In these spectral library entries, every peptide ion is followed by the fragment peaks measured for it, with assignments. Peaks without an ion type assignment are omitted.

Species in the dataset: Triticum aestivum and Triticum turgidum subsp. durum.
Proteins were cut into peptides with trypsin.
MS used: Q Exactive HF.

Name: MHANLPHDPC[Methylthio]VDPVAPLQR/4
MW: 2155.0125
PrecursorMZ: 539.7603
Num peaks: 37
101.071 2 imm Q
104.053 3 imm M
110.071 11 imm H
141.103 4 int(AP-CO)
157.108 2 y1-H2O
169.097 3 int(AP)
169.133 11 int(PV-CO)
175.119 15 y1
183.149 7 int(LP-CO)
197.129 5 int(PV)
211.143 2 int(LP)
219.061 2 int(PC[Methylthio]-CO)
235.119 7 int(PH)
241.112 3 a2
247.057 4 int(PC[Methylthio])
253.092 3 int(HD)
269.106 34 b2
286.152 4 y2-NH3
323.145 2 int(HAN)
339.201 3 int(PLQ)
340.143 7 b3
350.145 13 int(PHD)
416.262 16 y3
436.232 4 int(HANL)
454.185 4 b4
461.149 14 int(DPC[Methylthio]V)
496.285 4 y4-NH3
513.313 100 y4
567.262 10 b5
584.349 63 y5
631.273 3 b11(2+)
683.421 8 y6
780.470 8 y7
801.384 3 b7
916.406 34 b8
1162.457 22 b10
1376.546 74 b12
Confidence in the match: 99%

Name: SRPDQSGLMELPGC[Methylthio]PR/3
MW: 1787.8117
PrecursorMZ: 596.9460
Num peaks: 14
101.071 25 imm Q
102.055 10 imm E
104.052 20 imm M
175.119 31 y1
255.144 10 y2-NH3
288.124 26 y5(2+)
456.218 14 b4
478.192 19 y4
575.239 100 y5
688.321 25 y6
728.333 39 b7
817.362 21 y7
841.408 56 b8
1101.481 33 b10
Confidence in the match: 99%

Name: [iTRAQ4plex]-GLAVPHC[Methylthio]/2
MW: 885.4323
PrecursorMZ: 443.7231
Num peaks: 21
110.071 40 imm H
145.109 3 whole tag
174.135 3 a1
202.130 6 b1
207.124 8 int(PH-CO)
235.118 17 int(PH)
287.061 2 y2-H2O
287.219 5 a2
305.073 19 y2
315.214 14 b2
358.256 10 a3
384.114 2 y3-H2O
386.250 82 b3
402.125 14 y3
434.715 2 precursor-H2O(2+)
457.324 16 a4
485.319 100 b4
582.374 5 b5
691.431 9 a6
719.430 7 b6
886.437 19 precursor
Confidence in the match: 99%

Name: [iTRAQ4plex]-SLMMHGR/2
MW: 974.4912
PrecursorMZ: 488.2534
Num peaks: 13
110.071 44 imm H
112.087 7 imm R-NH3
145.109 20 whole tag
158.092 6 y1-NH3
175.119 27 y1
204.146 11 a1
232.141 23 b1
345.223 12 b2
369.196 13 y3
476.264 15 b3
631.276 15 y5
744.362 38 b5
975.495 100 precursor
Confidence in the match: 99%